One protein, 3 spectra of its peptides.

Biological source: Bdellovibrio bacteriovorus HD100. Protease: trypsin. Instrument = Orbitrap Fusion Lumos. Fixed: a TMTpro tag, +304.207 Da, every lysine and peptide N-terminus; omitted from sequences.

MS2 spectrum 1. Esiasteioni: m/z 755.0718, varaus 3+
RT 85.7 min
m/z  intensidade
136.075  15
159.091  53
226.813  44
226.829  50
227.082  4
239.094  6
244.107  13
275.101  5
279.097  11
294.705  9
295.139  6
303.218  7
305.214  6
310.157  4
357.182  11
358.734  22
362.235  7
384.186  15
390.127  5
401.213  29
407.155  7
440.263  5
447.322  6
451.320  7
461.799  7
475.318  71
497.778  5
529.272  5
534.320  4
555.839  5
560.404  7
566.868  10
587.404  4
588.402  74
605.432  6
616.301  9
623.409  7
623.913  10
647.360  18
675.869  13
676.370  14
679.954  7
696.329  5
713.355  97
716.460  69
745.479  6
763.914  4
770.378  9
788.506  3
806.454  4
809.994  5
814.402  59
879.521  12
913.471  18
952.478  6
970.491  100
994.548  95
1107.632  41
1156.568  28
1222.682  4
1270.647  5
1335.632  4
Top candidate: GLLQYDLWGVTPSQPER, 99%
Fragment matches: 401.213 y3; 529.272 y4; 616.301 y5; 713.355 y6; 357.182 y6 2+; 814.402 y7; 913.471 y8; 970.491 y9; 1156.568 y10; 362.235 b1; 475.318 b2; 588.402 b3; 716.460 b4; 879.521 b5; 994.548 b6; 1107.632 b7; 384.186 y3-NH3; 696.329 y6-NH3; 952.478 y9-H2O; 447.322 a2; 560.404 a3; 244.107 int WG; 279.097 int YD; 407.155 int QYD; 136.075 immonium Y; 159.091 immonium W; 305.214 whole tag

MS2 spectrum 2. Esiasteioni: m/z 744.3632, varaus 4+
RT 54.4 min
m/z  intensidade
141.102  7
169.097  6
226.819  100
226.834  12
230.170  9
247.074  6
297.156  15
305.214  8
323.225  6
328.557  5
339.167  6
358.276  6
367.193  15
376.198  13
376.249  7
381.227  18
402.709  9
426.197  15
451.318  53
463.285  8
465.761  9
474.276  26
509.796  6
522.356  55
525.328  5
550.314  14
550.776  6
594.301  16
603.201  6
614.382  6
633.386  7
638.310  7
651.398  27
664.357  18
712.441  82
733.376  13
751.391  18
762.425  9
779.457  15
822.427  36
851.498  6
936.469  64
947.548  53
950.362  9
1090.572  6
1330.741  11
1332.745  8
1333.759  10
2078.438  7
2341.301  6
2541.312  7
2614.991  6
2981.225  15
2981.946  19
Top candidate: ASSNSANPTASESMMDAAPAQEAK, 99%
Fragment matches: 451.318 y1; 522.356 y2; 651.398 y3; 779.457 y4; 947.548 y6; 474.276 y6 2+; 509.796 y7 2+; 376.249 b1; 463.285 b2; 550.314 b3; 664.357 b4; 751.391 b5; 822.427 b6; 936.469 b7; 633.386 y3-H2O; 762.425 y4-NH3; 381.227 y4-H2O 2+; 465.761 y6-NH3 2+; 733.376 b5-H2O; 141.102 int AP-CO; 169.097 int AP; 247.074 int MD; 297.156 int PAQ; 426.197 int PAQE; 305.214 whole tag

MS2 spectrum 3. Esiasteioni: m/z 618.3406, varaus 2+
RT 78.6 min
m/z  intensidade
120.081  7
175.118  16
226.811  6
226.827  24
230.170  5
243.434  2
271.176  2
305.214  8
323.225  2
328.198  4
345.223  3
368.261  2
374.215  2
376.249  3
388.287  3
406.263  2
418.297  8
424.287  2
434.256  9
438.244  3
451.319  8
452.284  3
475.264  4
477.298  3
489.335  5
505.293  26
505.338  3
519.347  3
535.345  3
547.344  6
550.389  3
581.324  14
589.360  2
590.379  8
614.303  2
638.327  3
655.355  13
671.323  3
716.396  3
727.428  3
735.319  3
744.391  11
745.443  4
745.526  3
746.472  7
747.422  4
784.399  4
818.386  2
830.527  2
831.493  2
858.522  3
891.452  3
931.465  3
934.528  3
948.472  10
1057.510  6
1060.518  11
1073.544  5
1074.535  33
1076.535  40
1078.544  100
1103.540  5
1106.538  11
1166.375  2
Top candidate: FEYFGLR, 99%
Fragment matches: 175.118 y1; 345.223 y3; 655.355 y5; 784.399 y6; 452.284 b1; 581.324 b2; 744.391 b3; 891.452 b4; 948.472 b5; 271.176 y2-NH3; 328.198 y3-NH3; 475.264 y4-NH3; 638.327 y5-NH3; 424.287 a1; 716.396 a3; 120.081 immonium F; 305.214 whole tag

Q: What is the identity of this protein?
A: Ribonucleoside-diphosphate reductase (nrdA, Q6MLM3).

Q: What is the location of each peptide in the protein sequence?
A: FEYFGLR (144-150), GLLQYDLWGVTPSQPER (566-582), ASSNSANPTASESMMDAAPAQEAK (755-778).

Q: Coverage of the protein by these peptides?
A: 6% of the sequence (48 out of 801 residues).